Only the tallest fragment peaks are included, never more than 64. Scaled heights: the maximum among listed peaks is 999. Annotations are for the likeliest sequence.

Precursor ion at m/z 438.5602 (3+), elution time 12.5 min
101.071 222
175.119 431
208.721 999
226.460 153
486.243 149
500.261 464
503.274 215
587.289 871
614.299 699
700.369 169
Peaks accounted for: y1 +R at 175.119, y4 +STH at 500.261, y5 +S at 587.289, y6 +L at 700.369, b4 at 486.243, b5 +Q at 614.299, imm(Q) at 101.071
Proposed peptide: NRQSQLSSTHR (99%)
PTMs: none
Formula: C51H88N22O19
Mass error: -0.6 ppm
Bond coverage: 5 of 10
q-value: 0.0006
Protein: Venom protein (A0A646QJ12)
Protein positions: 72-82
Order taken from the database: N1-S4, S8-H10

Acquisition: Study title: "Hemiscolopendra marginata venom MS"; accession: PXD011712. This one is from Hemiscolopendra marginata. Protease used: trypsin. Measured on Q Exactive.